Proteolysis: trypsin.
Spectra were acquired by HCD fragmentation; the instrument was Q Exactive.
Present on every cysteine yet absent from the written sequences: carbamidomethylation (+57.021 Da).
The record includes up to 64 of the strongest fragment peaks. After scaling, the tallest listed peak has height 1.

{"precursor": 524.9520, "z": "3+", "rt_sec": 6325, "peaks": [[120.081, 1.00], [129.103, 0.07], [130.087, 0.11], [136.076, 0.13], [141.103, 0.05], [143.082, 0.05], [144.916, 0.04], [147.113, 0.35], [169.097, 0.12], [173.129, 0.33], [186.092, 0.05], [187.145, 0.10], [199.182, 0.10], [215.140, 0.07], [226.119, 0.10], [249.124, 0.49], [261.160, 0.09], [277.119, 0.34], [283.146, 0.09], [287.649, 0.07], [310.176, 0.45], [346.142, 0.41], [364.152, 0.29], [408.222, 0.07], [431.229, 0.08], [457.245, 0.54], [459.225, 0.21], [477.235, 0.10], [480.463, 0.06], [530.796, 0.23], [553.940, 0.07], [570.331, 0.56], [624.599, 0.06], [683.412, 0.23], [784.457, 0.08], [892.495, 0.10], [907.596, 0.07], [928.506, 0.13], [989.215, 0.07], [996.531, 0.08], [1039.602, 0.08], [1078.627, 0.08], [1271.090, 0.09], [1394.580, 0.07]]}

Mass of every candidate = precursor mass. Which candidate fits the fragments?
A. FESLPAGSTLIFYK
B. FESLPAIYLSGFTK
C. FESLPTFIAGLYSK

A; FESLPAGSTLIFYK. Matched ions (b and y): 10 for A, 6 for B and 4 for C.

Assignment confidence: almost certain
Marked peaks: 120.08: immonium F, 570.33: y4, 457.25: y3, 249.12: a2, 310.18: y2, 346.14: b3-18, 147.11: y1, 277.12: b2, 364.15: b3, 683.41: y5, 459.23: b4-18, 136.08: immonium Y, 928.51: y8, 169.10: int PA, 130.09: y1-17, 187.15: int TL-28, 477.24: b4, 226.12: int PAG, 261.16: int IF, 784.46: y6, 129.10: y1-18, 215.14: int TL, 141.10: int PA-28